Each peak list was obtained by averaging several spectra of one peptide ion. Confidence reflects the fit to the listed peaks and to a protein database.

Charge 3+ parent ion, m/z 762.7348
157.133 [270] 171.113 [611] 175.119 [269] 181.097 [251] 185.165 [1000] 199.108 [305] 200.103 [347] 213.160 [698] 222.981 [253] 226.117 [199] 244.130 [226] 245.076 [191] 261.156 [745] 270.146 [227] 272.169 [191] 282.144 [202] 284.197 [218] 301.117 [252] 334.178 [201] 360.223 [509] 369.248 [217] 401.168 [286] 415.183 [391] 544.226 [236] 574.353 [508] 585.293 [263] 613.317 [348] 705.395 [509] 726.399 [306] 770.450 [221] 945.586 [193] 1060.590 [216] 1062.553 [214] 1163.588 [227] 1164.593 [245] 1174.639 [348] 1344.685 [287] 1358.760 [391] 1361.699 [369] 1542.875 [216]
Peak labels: 171.113 internal-PT-CO | 181.097 internal-PT-H2O | 185.165 a2 | 199.108 internal-PT | 200.103 internal-AQ | 213.160 b2 | 226.117 internal-QP | 244.130 y2-NH3 | 245.076 internal-DE | 261.156 y2 | 284.197 b3 | 360.223 y3 | 401.168 internal-AEQ(deam)A | 415.183 internal-PTTD | 544.226 internal-PTTDE | 574.353 y5 | 613.317 b6 | 705.395 y6 | 726.399 b7 | 1062.553 y9 | 1163.588 y10 | 1164.593 y10+i | 1344.685 y12-NH3 | 1361.699 y12
Assignment: VLAEQ(deam)ALAQPTTDELMTLVNK
Match confidence: very high, 99%
Modifications: deamidation on Q5
Bonds covered: 11 of 20
Protein: Phosphoenolpyruvate-protein phosphotransferase (ptsI, P08839)
Position in protein: 547-567
Order not fixed by the main ion series: V1-L2, E4-A6, A8-Q9, P10-T11, D13-L15, T17-L18, N20-K21

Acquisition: The sample under study is from Escherichia coli. How were the ions fragmented? By HCD.